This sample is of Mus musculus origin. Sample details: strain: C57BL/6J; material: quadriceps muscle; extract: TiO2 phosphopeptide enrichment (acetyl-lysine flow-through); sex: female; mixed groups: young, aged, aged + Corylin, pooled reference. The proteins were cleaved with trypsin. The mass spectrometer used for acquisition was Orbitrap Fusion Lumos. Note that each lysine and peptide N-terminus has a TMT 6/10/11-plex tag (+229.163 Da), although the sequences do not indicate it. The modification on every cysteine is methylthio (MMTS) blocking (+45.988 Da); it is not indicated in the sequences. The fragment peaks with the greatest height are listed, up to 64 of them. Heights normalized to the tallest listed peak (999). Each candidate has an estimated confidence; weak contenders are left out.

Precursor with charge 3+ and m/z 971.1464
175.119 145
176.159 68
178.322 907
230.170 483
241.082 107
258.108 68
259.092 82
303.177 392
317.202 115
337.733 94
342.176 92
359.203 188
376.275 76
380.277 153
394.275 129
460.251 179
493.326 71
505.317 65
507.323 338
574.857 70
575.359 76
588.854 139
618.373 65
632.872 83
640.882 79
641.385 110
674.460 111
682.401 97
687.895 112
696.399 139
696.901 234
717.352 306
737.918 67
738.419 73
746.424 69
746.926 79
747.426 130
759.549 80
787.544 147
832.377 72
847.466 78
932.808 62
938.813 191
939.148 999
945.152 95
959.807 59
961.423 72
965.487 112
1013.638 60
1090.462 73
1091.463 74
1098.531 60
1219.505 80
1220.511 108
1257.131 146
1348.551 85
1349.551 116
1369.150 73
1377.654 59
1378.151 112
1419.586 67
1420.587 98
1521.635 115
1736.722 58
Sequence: SKLPEYSQTAEEEEDQETPSR 99%
Modified residues: only the fixed ones | Precursor mass error: +1.3 ppm | Matched intensity: 46% | Backbone bonds with an ion: 16 of 20 | Order taken from the database: P4-E5, S7-Q8, Q16-E17, P19-S20
Matched peaks:
175.119  y1+
230.170  tag ion
317.202  b1+
337.733  b2++
342.176  y3-NH3+
359.203  y3+
394.275  b3++
460.251  y4+
507.323  b5++
588.854  b6++
674.460  b2+
696.399  b8++
696.901  b8++ isotope
717.352  y6+
737.918  b9-H2O++
738.419  b9-H2O++ isotope
746.926  b9++
747.426  b9++ isotope
759.549  a3+
787.544  b3+
832.377  y7+
961.423  y8+
1013.638  b5+
1090.462  y9+
1091.463  y9+ isotope
1219.505  y10+
1220.511  y10+ isotope
1348.551  y11+
1349.551  y11+ isotope
1369.150  b20++
1419.586  y12+
1420.587  y12+ isotope